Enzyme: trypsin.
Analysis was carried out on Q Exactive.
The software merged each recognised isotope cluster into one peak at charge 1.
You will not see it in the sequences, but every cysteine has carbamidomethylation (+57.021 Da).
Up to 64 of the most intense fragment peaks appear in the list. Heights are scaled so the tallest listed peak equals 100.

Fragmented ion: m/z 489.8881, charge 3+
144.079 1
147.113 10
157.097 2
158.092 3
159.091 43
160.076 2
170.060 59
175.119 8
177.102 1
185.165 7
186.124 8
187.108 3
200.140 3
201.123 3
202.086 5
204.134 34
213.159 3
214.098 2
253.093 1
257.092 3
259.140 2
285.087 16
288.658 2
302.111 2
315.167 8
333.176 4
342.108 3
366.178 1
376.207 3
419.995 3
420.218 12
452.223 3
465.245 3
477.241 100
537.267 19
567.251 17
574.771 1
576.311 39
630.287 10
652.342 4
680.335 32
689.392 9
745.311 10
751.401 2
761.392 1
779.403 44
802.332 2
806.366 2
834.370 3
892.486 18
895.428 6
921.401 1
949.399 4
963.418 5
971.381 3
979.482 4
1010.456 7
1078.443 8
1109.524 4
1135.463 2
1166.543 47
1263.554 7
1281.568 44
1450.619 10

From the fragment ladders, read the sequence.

The precursor m/z of 489.8881 at charge 3+ translates to a neutral mass of 1466.642 Da.

The y series is read from the C-terminus and starts from water plus a proton (19.018):
y1 147.113: +128.095 = K
y2 204.134: +57.021 = G
y3 333.176: +129.042 = E
y5 537.267: +204.091 = a mass that would fit F + G
y ion 895.428: +358.161 = unidentified residues
y ion 1010.456: +115.028 = D
y ion 1109.524: +99.068 = V
y ion 1166.543: +57.019 = G
y ion 1281.568: +115.025 = D
From the last y ion up to MH+: 186.08 = W

Partial sequence: WDGVD[358.161 Da][204.091 Da]EGK.

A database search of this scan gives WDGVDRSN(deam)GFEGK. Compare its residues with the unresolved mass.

358.161 Da is RSN(deam), whose residues add up to 358.160.
204.091 Da is GF, whose residues add up to 204.090.
Calculated mass 1466.643 Da; observed 1466.642 Da.

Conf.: highly likely
Peak labels:
1166.54	y11
1281.57	y12
159.09	imm W
204.13	y2
537.27	y5
147.11	y1
315.17	y3-H2O
186.12	y2-H2O
1010.46	y9
1263.55	y12-H2O
895.43	y8
1109.52	y10
333.18	y3
187.11	y2-NH3
971.38	b9-NH3
302.11	b2
574.77	y11-H2O++